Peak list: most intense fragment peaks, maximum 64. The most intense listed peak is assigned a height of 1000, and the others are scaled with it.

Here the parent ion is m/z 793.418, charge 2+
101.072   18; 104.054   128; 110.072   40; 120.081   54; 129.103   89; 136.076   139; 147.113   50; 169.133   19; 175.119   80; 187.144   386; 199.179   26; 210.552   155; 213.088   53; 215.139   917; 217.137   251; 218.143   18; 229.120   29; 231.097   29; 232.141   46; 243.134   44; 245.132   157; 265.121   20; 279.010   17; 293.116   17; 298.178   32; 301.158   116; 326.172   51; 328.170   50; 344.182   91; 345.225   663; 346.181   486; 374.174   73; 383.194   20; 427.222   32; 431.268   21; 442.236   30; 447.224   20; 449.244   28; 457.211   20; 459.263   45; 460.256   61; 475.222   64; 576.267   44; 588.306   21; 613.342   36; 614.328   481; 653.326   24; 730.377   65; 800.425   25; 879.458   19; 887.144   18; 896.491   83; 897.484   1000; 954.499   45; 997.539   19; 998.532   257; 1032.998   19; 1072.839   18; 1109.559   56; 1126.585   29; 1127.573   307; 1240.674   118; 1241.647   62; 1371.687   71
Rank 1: TLMIETPSVPGN[Deamidated]LGR
Est. probability: 99%
Close rivals: none in contention
Mods: deamidation on N12; Molecular formula: C68H116N18O23S; Explained intensity: 83%; Backbone bonds with an ion: 11 of 14; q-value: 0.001; Protein: NAD-dependent malic enzyme 1 (mleA, P54572); Residues: 9-23; Protein's organism: Bacillus subtilis; Observed mass: 1584.821 Da
Annotated peaks:
101.072   18 (?); 104.054   128 (imm. M); 110.072   40 (?); 120.081   54 (?); 129.103   89 (?); 136.076   139 (?); 147.113   50 (?); 169.133   19 (?); 175.119   80 (y1); 187.144   386 (a2); 199.179   26 (?); 210.552   155 (?); 213.088   53 (int(ET-18)); 215.139   917 (b2); 217.137   251 (int(LM-28)); 218.143   18 (?); 229.120   29 (int(N[Deamidated]L)); 231.097   29 (int(ET)); 232.141   46 (y2); 243.134   44 (int(IE)); 245.132   157 (int(LM)); 265.121   20 (?); 279.010   17 (?); 293.116   17 (?); 298.178   32 (?); 301.158   116 (?); 326.172   51 (int(IET-18)); 328.170   50 (b3-18); 344.182   91 (int(IET)); 345.225   663 (y3); 346.181   486 (b3); 374.174   73 (int(MIE)); 383.194   20 (int(PGN[Deamidated]L)); 427.222   32 (?); 431.268   21 (a4); 442.236   30 (?); 447.224   20 (?); 449.244   28 (y9^2+); 457.211   20 (?); 459.263   45 (b4); 460.256   61 (y4); 475.222   64 (int(MIET)); 576.267   44 (?); 588.306   21 (b5); 613.342   36 (?); 614.328   481 (y6); 653.326   24 (?); 730.377   65 (?); 800.425   25 (y8); 879.458   19 (y9-18); 887.144   18 (?); 896.491   83 (?); 897.484   1000 (y9); 954.499   45 (b9-18); 997.539   19 (?); 998.532   257 (y10); 1032.998   19 (?); 1072.839   18 (?); 1109.559   56 (y11-18); 1126.585   29 (b11); 1127.573   307 (y11); 1240.674   118 (y12); 1241.647   62 (?); 1371.687   71 (y13)

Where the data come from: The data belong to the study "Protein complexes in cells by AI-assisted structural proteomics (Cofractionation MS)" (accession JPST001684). Taxon: Bacillus subtilis subsp. subtilis str. 168. Sample conditions: strain: 168. Cleavage enzyme: trypsin. The instrument was Q Exactive.